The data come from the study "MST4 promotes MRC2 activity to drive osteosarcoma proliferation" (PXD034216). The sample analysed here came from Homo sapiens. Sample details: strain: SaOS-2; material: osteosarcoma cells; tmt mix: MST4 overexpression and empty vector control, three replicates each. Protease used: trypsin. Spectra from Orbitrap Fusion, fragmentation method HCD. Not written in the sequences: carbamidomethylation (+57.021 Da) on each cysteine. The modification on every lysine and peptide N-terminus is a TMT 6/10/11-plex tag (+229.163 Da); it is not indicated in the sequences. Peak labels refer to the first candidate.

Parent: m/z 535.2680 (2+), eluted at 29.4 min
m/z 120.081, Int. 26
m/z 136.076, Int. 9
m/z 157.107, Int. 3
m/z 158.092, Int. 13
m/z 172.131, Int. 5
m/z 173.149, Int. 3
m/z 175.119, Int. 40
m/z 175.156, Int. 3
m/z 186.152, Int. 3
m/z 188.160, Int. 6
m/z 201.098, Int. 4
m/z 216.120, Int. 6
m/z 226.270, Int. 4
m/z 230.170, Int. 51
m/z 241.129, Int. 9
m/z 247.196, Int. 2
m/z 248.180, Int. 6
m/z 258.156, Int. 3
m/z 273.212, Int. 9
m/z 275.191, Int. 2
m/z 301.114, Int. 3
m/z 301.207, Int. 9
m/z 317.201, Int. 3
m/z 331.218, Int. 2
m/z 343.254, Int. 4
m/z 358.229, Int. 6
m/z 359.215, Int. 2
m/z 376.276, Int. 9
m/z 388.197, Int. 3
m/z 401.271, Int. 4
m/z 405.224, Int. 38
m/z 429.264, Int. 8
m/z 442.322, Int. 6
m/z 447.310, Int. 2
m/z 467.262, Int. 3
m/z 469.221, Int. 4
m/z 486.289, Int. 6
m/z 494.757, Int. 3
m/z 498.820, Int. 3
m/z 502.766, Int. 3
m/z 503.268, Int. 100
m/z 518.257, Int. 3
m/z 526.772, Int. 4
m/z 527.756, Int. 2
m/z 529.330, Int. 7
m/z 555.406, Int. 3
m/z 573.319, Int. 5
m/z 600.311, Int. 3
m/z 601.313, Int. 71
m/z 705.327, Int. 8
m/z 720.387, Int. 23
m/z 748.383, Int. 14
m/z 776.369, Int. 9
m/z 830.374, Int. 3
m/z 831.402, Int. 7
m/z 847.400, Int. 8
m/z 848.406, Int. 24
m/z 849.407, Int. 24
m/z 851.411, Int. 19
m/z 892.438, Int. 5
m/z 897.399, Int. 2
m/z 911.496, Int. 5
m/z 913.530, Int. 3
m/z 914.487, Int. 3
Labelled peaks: prec-CH4SO(2+) (503.268), b5 (601.313), cleaved tag (230.170), y1 (175.119), y3-CH4SO (405.224), immonium F (120.081), a6 (720.387), b6 (748.383), y1-NH3 (158.092), b1 (301.207), a1 (273.212), y7-CH4SO (705.327), b3 (429.264), b4 (486.289), b2 (358.229), a5 (573.319), a3 (401.271), y3 (469.221), y2-CH4SO (258.156), y1-H2O (157.107), GAGD internal (301.114)
Proposed peptides:
#1 AGAGDFM[Oxidation]R, probability 99%
Molecular formula: C42[13C]4H73N12[15N]O14S
Calculated mass: 1068.5225 Da
Share of listed intensity explained: 65%
Bond coverage: 7 of 7
Source protein: Peptidyl-prolyl cis-trans isomerase FKBP10 (FKBP10, Q96AY3)
Stretches of unproven order: none